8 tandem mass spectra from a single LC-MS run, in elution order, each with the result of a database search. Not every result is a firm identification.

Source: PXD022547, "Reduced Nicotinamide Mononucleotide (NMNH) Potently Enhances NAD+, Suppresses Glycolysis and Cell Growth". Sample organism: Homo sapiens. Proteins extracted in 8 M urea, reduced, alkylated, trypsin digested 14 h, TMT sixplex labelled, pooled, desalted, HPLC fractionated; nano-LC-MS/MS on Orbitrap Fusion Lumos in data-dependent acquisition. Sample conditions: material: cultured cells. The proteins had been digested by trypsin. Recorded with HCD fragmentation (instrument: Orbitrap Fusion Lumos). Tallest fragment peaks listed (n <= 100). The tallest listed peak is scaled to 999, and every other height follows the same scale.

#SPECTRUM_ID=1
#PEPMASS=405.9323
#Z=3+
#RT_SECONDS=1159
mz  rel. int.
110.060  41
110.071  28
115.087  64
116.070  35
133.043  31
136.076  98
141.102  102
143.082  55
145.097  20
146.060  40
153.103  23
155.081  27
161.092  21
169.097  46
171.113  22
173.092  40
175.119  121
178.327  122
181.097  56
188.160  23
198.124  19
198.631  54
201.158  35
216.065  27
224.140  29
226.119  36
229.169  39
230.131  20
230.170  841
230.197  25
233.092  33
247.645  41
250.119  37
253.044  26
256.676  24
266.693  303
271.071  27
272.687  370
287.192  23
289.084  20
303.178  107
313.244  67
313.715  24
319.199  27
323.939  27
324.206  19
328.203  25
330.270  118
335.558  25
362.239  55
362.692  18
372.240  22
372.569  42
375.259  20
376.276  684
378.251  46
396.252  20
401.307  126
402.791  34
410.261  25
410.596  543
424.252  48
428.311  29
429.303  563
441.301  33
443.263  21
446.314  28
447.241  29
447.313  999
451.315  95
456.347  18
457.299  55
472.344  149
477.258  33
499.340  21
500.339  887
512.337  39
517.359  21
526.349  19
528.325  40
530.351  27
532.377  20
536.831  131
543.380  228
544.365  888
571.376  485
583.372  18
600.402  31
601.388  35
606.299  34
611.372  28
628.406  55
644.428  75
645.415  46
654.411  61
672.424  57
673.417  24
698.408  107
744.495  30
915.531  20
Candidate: K(+229.16)AAATPAK(+229.16)
Certainty: 90%
Ion assignments: y_2+ = 447.313, y_3+ = 544.365, b_3+ = 500.339, tag ion = 230.170, y_1+ = 376.276, b_2+ = 429.303, b_4+ = 571.376, y_3++ = 272.687, a_4+ = 543.380, a_3+ = 472.344, a_2+ = 401.307, a_1+ = 330.270, internal PA-CO = 141.102, a_5+ = 644.428, internal AA-CO = 115.087, b_5-H2O+ = 654.411, b_5+ = 672.424, internal AA = 143.082, internal PA = 169.097, y_4+ = 645.415, internal AT = 173.092, internal AT-H2O = 155.081, b_5-NH3++ = 328.203, internal AT-CO = 145.097

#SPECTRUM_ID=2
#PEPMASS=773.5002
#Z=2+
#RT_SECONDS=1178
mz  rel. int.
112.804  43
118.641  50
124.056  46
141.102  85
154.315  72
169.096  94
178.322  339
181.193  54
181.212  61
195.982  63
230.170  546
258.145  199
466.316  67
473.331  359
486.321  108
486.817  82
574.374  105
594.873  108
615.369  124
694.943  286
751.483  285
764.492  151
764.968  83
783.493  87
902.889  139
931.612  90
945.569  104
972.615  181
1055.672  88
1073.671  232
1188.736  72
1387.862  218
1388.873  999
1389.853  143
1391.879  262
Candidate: (+229.16)-KQEK(+229.16)TPK(+229.16)
Certainty: 50%
Alternative assignments: K(+229.16)QEK(+229.16)TPK(+229.16), 20%
Same sequence; the site is what is uncertain.
Ion assignments, taking the likeliest candidate: tag ion = 230.170, y_2+ = 473.331, b_5+ = 1073.671, b_4+ = 972.615, p-H2O++ = 764.492, b_3+ = 615.369, y_6++ = 594.873, b_2+ = 486.321, y_3+ = 574.374, b_5-H2O+ = 1055.672, b_4++ = 486.817, y_6+ = 1188.736, y_4++ = 466.316

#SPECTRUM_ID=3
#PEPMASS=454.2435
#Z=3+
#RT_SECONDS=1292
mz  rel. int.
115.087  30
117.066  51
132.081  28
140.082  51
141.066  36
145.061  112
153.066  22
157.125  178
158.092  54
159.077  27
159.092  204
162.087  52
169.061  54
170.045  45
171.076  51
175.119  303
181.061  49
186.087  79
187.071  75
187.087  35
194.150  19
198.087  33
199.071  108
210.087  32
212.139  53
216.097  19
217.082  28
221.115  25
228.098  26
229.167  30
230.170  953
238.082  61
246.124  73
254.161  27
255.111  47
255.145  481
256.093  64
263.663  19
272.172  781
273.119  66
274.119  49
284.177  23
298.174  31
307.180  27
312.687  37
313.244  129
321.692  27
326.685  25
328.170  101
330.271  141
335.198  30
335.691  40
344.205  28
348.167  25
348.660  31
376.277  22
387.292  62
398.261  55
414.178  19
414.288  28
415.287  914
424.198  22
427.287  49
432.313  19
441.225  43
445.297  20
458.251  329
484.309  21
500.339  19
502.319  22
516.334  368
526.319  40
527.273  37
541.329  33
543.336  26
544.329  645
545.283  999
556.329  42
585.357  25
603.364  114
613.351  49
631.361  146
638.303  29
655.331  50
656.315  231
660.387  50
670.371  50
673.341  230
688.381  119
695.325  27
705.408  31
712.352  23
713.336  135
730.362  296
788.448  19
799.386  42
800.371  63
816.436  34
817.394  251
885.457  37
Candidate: K(+229.16)GESGQSWPR
Certainty: 90%
Alternative assignments: (+229.16)-KGESGQSWPR, 5%
Same sequence; the site is what is uncertain.
Ion assignments, taking the likeliest candidate: y_4+ = 545.283, tag ion = 230.170, b_2+ = 415.287, y_2+ = 272.172, b_3+ = 544.329, y_2-NH3+ = 255.145, a_3+ = 516.334, y_3+ = 458.251, y_1+ = 175.119, y_6+ = 730.362, y_7+ = 817.394, y_5-NH3+ = 656.315, y_5+ = 673.341, Imm-W = 159.092, b_4+ = 631.361, a_1+ = 330.271, y_6-NH3+ = 713.336, b_5+ = 688.381, a_4+ = 603.364, internal SG = 145.061, internal ES-H2O = 199.071, y_5-H2O++ = 328.170, internal GQ = 186.087, internal GE = 187.071, internal SW-CO = 246.124, internal SGQ = 273.119, y_7-NH3+ = 800.371, a_2+ = 387.292, b_2-NH3+ = 398.261, y_1-NH3+ = 158.092, internal GE-H2O = 169.061, internal SG-CO = 117.066, b_5-H2O+ = 670.371, y_5-H2O+ = 655.331, a_5+ = 660.387, internal SW = 274.119, b_4-H2O+ = 613.351, internal SGQ-H2O = 255.111, y_3-NH3+ = 441.225, y_7-H2O+ = 799.386, b_3-H2O+ = 526.319, b_5-H2O++ = 335.691, y_4-H2O+ = 527.273, b_7-H2O+ = 885.457, b_6+ = 816.436, internal QS-H2O = 198.087, internal ES = 217.082, y_2-H2O+ = 254.161, internal GE-CO = 159.077, b_4-H2O++ = 307.180, y_3-NH3++ = 221.115, y_6-H2O+ = 712.352, b_3-H2O++ = 263.663, a_6+ = 788.448, internal QS = 216.097

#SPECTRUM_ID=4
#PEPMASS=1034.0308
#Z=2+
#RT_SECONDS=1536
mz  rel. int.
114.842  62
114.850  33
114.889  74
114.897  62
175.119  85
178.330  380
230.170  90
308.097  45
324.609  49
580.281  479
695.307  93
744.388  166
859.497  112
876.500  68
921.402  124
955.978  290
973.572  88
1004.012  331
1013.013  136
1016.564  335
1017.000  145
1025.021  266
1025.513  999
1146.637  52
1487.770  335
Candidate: IFGSNK(+229.16)NRPEDYQGGR
Certainty: 90%
Ion assignments: p-NH3++ = 1025.513, y_5+ = 580.281, b_11+ = 1487.770, p-H2O++ = 1025.021, b_11++ = 744.388, y_8+ = 921.402, y_6+ = 695.307, tag ion = 230.170, y_1+ = 175.119, b_6+ = 876.500, b_8+ = 1146.637

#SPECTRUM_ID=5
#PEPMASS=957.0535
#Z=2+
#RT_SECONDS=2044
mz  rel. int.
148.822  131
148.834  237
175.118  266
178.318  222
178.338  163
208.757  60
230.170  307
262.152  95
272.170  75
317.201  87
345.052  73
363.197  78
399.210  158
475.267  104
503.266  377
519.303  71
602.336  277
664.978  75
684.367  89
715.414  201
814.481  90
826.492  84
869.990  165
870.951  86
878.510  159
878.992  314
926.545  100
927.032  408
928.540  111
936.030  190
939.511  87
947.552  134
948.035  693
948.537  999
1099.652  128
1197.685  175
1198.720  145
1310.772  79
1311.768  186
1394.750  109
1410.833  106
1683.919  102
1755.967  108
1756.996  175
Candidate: (+229.16)-SGEVLVNVK(+229.16)EHSR as its M+1 isotope
Certainty: 99%
Ion assignments: p-NH3++ isotope = 948.537, p-NH3++ = 948.035, b_3+ = 503.266, tag ion = 230.170, b_4+ = 602.336, y_1+ = 175.118, b_5+ = 715.414, y_9+ isotope = 1311.768, y_8+ = 1197.685, y_3+ = 399.210, p-H2O++ = 947.552, b_7+ = 928.540, a_3+ = 475.267, y_2+ = 262.152, b_6+ = 814.481, b_1+ = 317.201, y_9+ = 1310.772

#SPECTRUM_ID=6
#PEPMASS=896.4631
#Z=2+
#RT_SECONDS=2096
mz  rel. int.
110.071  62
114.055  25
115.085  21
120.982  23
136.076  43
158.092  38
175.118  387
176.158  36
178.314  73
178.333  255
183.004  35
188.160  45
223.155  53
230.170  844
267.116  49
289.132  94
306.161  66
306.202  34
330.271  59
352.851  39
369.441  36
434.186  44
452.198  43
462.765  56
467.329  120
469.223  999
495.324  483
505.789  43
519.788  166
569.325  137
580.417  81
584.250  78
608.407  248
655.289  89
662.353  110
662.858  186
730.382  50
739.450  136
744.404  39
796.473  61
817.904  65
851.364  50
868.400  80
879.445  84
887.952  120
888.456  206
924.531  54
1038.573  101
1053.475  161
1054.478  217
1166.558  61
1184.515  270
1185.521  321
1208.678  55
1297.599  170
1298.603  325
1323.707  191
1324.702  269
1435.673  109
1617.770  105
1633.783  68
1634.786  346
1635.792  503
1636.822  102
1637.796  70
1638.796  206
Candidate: K(+229.16)HIMGQNVADYMR
Certainty: 70%
Alternative assignments: (+229.16)-KHIMGQNVADYMR, 25%
Same sequence; the site is what is uncertain.
Ion assignments, taking the likeliest candidate: y_3+ = 469.223, tag ion = 230.170, b_2+ = 495.324, y_1+ = 175.118, y_10+ isotope = 1185.521, y_10+ = 1184.515, b_10+ isotope = 1324.702, b_3+ = 608.407, p-NH3++ isotope = 888.456, b_10+ = 1323.707, y_11+ = 1297.599, b_7++ = 519.788, y_9+ = 1053.475, b_8++ = 569.325, b_4+ = 739.450, a_2+ = 467.329, p-NH3++ = 887.952, b_10++ = 662.353, b_7+ = 1038.573, y_2-NH3+ = 289.132, y_5+ = 655.289, a_3+ = 580.417, y_7+ = 868.400, y_4+ = 584.250, y_2+ = 306.161, Imm-H = 110.071, b_5+ = 796.473, a_1+ = 330.271, b_6++ = 462.765, b_9+ = 1208.678, b_6+ = 924.531, y_7-NH3+ = 851.364, y_3-NH3+ = 452.198, Imm-Y = 136.076, y_1-NH3+ = 158.092

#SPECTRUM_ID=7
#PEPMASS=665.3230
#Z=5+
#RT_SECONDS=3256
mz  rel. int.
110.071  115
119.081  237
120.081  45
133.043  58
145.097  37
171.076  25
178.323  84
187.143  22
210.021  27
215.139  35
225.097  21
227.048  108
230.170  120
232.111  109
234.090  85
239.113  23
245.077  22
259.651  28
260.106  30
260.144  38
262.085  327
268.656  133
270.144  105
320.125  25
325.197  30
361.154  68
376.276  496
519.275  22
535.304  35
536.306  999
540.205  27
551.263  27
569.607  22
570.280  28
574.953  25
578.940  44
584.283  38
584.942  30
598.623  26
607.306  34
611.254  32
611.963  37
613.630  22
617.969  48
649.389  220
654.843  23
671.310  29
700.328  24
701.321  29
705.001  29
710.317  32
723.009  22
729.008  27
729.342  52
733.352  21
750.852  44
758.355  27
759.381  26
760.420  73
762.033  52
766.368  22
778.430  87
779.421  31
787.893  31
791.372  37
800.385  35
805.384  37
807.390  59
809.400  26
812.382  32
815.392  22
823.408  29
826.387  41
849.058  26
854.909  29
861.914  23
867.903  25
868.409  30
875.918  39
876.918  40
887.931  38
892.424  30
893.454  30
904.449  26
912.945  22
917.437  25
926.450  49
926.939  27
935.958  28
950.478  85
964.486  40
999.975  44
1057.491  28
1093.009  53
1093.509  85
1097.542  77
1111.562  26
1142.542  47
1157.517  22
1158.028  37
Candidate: TC(+57.02)VADESHAGC(+57.02)EK(+229.16)SLHTLFGDELC(+57.02)K(+229.16)
Certainty: 99%
Ion assignments: y_2+ = 536.306, y_1+ = 376.276, b_2+ = 262.085, y_3+ = 649.389, y_2++ = 268.656, tag ion = 230.170, Imm-H = 110.071, internal C(+57.02)V-CO = 232.111, y_4+ = 778.430, y_6+ = 950.478, a_2+ = 234.090, y_7+ = 1097.542, y_4-H2O+ = 760.420, b_3+ = 361.154, Imm-C(cam) = 133.043, Imm-F = 120.081, y_2-NH3++ = 260.144, internal TL = 215.139, y_5+ = 893.454, internal C(+57.02)V = 260.106, y_3++ = 325.197, b_16+++ = 671.310, b_21+++ = 849.058, internal FGD = 320.125, internal HT = 239.113, internal TL-CO = 187.143, y_2-NH3+ = 519.275, internal DE = 245.077, internal SH = 225.097

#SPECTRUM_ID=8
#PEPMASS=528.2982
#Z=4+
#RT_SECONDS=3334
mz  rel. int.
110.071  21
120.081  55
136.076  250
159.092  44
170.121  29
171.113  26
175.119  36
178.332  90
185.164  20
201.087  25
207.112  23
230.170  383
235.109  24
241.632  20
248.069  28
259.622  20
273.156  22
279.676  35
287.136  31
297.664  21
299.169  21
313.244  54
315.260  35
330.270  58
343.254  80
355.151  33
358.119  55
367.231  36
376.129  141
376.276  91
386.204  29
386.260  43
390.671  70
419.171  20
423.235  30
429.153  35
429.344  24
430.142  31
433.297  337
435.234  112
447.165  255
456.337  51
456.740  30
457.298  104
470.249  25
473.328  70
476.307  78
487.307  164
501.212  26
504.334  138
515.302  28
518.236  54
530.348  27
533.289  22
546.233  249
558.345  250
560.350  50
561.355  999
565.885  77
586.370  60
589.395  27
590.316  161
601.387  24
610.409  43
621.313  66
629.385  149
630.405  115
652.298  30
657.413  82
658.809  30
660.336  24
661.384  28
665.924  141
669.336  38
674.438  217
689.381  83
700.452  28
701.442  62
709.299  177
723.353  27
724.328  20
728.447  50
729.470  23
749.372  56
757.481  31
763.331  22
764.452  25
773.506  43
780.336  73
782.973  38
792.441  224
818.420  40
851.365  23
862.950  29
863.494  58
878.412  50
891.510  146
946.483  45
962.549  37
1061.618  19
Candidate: C(+57.02)SQAVYAAEK(+229.16)VIGAGK(+229.16)
Certainty: 99%
Ion assignments: y_4+ = 561.355, tag ion = 230.170, y_2+ = 433.297, b_4+ = 447.165, Imm-Y = 136.076, internal AEK(+229.16) = 558.345, b_5+ = 546.233, y_5+ = 674.438, b_6+ = 709.299, y_3-NH3+ = 487.307, internal AAEK(+229.16) = 629.385, y_9++ = 665.924, b_3+ = 376.129, y_3+ = 504.334, y_8++ = 630.405, y_1+ = 376.276, y_5-NH3+ = 657.413, y_7++ = 565.885, b_7+ = 780.336, y_10++ = 701.442, b_3-H2O+ = 358.119, a_5+ = 518.236, y_6+ = 773.506, b_10++ = 669.336, y_11++ = 782.973, b_4-H2O+ = 429.153, internal SQA = 287.136, b_4-NH3+ = 430.142, internal SQAV = 386.204, b_2+ = 248.069, internal AV = 171.113, internal AE = 201.087, internal YA = 235.109, b_10-H2O++ = 660.336, internal YA-CO = 207.112, b_8+ = 851.365, internal QAV = 299.169, a_4+ = 419.171